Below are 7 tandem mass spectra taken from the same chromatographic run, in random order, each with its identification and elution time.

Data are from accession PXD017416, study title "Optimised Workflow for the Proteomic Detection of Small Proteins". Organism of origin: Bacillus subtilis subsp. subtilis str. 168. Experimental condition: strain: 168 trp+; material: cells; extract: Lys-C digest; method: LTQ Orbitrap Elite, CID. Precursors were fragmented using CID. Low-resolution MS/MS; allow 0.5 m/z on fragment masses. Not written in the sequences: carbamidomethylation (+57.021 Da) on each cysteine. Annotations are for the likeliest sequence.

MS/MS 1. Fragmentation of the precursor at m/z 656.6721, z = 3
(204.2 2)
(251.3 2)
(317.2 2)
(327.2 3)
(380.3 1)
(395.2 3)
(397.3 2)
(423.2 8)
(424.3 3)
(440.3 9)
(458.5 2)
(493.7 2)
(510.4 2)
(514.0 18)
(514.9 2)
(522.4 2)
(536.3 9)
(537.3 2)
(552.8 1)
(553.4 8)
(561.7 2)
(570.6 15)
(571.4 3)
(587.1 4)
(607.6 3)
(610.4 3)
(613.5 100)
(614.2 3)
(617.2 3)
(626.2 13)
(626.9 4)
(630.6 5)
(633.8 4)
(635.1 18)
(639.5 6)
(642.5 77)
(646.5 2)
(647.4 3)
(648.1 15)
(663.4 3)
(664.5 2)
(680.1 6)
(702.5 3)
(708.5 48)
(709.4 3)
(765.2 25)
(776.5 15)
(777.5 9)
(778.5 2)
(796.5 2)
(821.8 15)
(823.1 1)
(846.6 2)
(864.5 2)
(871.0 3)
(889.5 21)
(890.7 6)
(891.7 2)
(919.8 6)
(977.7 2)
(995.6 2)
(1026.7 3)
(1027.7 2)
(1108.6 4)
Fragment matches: b3 = 327.2; b4 = 440.3; b5-17 = 536.3; b5-17 M+1 = 537.3; b5 = 553.4; y11(2+) = 587.1; b6 = 610.4; y18(3+) = 613.5; y12(2+) = 630.6; b13(2+) = 633.8; y13(2+) = 680.1; y6 = 702.5; y14(2+) = 708.5; y15(2+) = 765.2; y16(2+) = 821.8; y17(2+) = 871.0; y18(2+) = 919.8
Possible identities:
- (carb)-SPVILGVSEGAGRYMGGFK | fairly high
Retention time: 118.9 min

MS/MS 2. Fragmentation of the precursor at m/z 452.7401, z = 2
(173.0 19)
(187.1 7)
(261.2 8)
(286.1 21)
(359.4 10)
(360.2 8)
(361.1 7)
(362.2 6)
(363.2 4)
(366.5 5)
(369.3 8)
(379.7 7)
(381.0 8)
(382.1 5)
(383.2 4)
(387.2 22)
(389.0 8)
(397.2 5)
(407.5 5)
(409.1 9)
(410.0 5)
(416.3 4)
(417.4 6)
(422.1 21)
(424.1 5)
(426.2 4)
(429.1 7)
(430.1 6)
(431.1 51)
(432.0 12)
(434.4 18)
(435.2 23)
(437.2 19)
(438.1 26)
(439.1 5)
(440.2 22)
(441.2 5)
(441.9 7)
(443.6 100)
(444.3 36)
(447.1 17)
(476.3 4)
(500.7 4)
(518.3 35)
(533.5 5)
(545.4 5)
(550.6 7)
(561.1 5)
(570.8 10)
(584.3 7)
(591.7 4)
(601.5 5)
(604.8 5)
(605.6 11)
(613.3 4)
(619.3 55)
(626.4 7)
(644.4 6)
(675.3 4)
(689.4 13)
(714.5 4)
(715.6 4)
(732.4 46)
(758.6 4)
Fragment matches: b1 = 173.0; y2 = 261.2; b2 = 286.1; y3 = 360.2; b3 = 387.2; b4-18 = 440.2; b4-18 M+1 = 441.2; prec-18(2+) = 443.6; y5 = 518.3; b5 = 545.4; y6 = 619.3; b6-18 = 626.4; b6 = 644.4; y7 = 732.4
Possible identities:
- (carb)-EITASVNK | fairly high
Retention time: 42.9 min

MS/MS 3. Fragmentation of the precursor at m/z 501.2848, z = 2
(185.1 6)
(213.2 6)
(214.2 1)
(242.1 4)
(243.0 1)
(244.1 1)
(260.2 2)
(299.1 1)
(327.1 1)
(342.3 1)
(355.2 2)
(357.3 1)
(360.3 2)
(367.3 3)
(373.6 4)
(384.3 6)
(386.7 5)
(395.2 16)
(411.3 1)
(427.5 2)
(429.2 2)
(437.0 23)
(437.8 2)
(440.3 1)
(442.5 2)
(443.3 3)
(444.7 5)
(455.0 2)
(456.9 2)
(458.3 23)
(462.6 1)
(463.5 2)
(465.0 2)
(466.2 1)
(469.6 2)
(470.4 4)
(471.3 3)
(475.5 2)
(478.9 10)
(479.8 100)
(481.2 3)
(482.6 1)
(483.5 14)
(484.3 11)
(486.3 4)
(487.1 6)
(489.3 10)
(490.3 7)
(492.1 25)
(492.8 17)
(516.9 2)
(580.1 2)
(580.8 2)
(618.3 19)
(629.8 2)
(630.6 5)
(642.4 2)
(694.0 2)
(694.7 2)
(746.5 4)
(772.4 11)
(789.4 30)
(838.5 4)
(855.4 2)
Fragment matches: a2 = 185.1; b2 = 213.2; y3 = 360.3; b3-17 = 367.3; b3 = 384.3; y6(2+) = 395.2; y4 = 489.3; prec-18(2+) = 492.1; y5 = 618.3; b5 = 642.4; y6-17 = 772.4; y6 = 789.4; b7-17 = 838.5; b7 = 855.4
Possible identities:
- LVK(carb)EENVK | fairly high
Retention time: 21.3 min

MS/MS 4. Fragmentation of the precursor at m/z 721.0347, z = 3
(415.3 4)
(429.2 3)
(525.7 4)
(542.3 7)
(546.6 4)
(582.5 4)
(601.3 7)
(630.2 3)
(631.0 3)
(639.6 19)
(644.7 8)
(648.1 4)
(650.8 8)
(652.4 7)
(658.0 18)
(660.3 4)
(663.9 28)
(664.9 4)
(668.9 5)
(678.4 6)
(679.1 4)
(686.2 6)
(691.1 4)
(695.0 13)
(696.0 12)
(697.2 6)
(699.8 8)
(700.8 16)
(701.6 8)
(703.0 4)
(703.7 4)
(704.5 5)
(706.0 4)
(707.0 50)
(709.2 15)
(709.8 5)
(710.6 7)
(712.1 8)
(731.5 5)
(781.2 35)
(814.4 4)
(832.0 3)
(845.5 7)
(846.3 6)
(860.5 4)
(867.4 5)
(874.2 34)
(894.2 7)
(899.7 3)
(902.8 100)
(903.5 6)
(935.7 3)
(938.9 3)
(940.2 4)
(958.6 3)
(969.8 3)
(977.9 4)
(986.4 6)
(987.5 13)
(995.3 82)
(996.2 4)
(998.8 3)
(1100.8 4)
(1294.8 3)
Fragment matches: b4 = 415.3; y10(2+) = 582.5; b6 = 601.3; y11(2+) = 639.6; y19-18(3+) or y19-17(3+) = 658.0; y19(3+) = 663.9; b13-18(2+) = 707.0; y7 = 731.5; y14(2+) = 781.2; y15(2+) = 845.5; b9-17 = 867.4; y16(2+) = 874.2; y17(2+) = 902.8; y19(2+) = 995.3
Possible identities:
- (carb)-EGQGGELGINIRYPVTAESK | fairly high
Retention time: 96.5 min

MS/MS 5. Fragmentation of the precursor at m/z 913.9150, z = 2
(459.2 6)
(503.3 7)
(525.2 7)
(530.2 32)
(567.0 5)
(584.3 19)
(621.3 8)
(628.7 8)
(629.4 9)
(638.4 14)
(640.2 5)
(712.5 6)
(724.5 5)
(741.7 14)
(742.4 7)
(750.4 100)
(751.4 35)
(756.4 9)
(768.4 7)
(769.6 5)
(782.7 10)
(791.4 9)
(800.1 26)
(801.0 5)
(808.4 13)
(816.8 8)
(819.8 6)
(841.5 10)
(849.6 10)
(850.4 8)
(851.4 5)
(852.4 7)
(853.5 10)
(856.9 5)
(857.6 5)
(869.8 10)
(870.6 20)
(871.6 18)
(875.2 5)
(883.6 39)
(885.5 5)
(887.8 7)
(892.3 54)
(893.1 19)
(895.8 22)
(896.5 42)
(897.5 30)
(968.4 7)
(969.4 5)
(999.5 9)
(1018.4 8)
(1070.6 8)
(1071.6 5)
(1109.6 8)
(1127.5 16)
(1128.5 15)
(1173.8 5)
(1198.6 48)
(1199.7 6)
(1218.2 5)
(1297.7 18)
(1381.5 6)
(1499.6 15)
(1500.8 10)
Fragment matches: b4 = 459.2; b5 = 530.2; y4 = 584.3; b6 = 629.4; y14(2+) = 741.7; y6 = 756.4; y15(2+) = 791.4; y16(2+) = 856.9; y7 = 885.5; y8 = 999.5; y9 = 1070.6; y10-18 = 1109.6; y10 = 1127.5; y11 = 1198.6; y11 M+1 = 1199.7; y12 = 1297.7; b15-18 = 1499.6; b15-18 M+1 = 1500.8
Possible identities:
- (carb)-AMVNAVAGANEGDHHYK | fairly high
Retention time: 53.1 min

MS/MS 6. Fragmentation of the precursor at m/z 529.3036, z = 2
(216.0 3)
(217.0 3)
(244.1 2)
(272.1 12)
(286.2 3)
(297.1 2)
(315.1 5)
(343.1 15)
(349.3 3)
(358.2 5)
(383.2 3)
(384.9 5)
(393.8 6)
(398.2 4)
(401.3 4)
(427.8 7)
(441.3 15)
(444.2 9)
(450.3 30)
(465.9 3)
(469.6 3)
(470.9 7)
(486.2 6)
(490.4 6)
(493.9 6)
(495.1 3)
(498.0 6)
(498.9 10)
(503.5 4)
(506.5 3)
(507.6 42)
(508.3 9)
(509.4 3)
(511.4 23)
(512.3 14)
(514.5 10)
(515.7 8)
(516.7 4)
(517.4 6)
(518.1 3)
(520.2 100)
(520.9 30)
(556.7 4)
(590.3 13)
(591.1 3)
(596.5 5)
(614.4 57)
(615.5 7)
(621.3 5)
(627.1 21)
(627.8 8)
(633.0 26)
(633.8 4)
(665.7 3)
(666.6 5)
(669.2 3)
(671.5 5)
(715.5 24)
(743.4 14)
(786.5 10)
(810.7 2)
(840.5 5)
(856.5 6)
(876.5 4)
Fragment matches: a2 = 244.1; b2 = 272.1; a3 = 315.1; b3 = 343.1; y8-18(2+) = 441.3; b4 = 444.2; y8(2+) = 450.3; y4 = 517.4; prec-18(2+) = 520.2; y5-18 = 596.5; y5 = 614.4; y5 M+1 = 615.5; y6 = 715.5; y7 = 786.5
Possible identities:
- (carb)-DIATPIRTK | fairly high
Retention time: 49.3 min

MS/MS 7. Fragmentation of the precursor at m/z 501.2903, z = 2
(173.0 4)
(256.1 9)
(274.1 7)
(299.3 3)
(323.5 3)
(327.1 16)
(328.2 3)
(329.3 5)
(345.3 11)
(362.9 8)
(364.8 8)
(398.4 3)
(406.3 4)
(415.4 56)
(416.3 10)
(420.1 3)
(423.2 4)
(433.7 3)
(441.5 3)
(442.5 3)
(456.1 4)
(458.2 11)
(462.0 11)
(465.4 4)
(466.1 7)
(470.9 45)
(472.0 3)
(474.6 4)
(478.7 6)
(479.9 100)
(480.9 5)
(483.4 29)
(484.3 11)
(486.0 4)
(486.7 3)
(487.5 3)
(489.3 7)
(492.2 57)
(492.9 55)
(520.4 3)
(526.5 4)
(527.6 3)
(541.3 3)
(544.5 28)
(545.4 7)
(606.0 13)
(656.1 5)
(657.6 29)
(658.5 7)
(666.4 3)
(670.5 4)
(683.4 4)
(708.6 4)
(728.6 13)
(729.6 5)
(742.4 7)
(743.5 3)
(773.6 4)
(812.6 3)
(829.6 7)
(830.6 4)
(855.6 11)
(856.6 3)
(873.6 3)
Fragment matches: b1 = 173.0; b2-18 = 256.1; b2 = 274.1; b3-18 = 327.1; b3 = 345.3; y6(2+) = 364.8; y3-18 = 398.4; y7(2+) = 415.4; b4 = 458.2; prec-18(2+) = 492.2; y4 = 544.5; y4 M+1 = 545.4; y5 = 657.6; y5 M+1 = 658.5; y6 = 728.6; y6 M+1 = 729.6; b6 = 742.4; b6 M+1 = 743.5; y7-17 = 812.6; y7 = 829.6; y7 M+1 = 830.6; b7 = 855.6; b7 M+1 = 856.6
Possible identities:
- (carb)-ETAIQRLK | fairly high
Retention time: 40.6 min